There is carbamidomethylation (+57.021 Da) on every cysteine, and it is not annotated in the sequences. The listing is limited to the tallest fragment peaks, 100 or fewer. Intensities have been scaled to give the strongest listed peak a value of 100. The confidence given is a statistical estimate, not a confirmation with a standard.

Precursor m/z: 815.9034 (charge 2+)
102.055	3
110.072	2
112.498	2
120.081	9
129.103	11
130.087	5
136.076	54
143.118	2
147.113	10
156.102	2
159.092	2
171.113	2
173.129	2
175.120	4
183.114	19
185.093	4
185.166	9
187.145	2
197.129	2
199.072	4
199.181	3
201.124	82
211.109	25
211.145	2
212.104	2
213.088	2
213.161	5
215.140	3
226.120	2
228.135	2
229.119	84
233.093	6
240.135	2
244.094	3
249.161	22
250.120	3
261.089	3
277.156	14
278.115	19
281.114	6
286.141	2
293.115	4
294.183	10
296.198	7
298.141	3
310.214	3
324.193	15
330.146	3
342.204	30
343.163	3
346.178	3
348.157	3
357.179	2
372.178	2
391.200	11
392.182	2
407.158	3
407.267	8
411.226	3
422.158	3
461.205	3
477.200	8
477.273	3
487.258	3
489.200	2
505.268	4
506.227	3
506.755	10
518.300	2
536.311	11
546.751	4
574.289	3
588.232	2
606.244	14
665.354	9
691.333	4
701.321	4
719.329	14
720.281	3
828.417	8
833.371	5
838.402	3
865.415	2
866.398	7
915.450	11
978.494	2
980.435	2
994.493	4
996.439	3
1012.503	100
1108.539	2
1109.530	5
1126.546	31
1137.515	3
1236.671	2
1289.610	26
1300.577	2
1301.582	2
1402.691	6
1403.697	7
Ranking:
* EVIYNPSYEELFK [99%]
Modifications: none
Theoretical neutral mass: 1629.7926 Da
Precursor mass error: -0.2 ppm
Intensity explained: 78%
Cleavages seen: 11 of 12
Precursor neutral mass: 1629.792 Da
Residues the ladder does not order: E1-V2
Peak annotations:
147.113 → y1
294.183 → y2
407.267 → y3
536.311 → y4
665.354 → y5
828.417 → y6
915.450 → y7
1012.503 → y8
506.755 → y8(2+)
1126.546 → y9
1289.610 → y10
1402.691 → y11
229.119 → b2
342.204 → b3
505.268 → b4
129.103 → y1-H2O
130.087 → y1-NH3
277.156 → y2-NH3
518.300 → y4-H2O
994.493 → y8-H2O
1108.539 → y9-H2O
1109.530 → y9-NH3
211.109 → b2-H2O
324.193 → b3-H2O
487.258 → b4-H2O
102.055 → a1
201.124 → a2
477.273 → a4
185.093 → internal-PS
185.166 → internal-VI-CO
212.104 → internal-NP
213.161 → internal-VI
250.120 → internal-YN-CO
278.115 → internal-YN
293.115 → internal-YE
330.146 → internal-PSY-H2O
348.157 → internal-PSY
372.178 → internal-EEL
391.200 → internal-IYN
422.158 → internal-YEE
477.200 → internal-PSYE
606.244 → internal-PSYEE
719.329 → internal-PSYEEL
120.081 → Imm-F
136.076 → Imm-Y
1403.697 → y11 isotope

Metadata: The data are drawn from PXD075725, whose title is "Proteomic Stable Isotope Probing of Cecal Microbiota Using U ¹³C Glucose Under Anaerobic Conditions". Sample conditions: organism: mouse cecal microbiota; treatment: 100% U-13C glucose labelling; medium: deoxygenated M9 medium with 0.3 g/L sodium thioglycolate; setting: anaerobic incubation. Proteins were cut into peptides with trypsin. Instrument: Orbitrap Fusion Lumos, HCD.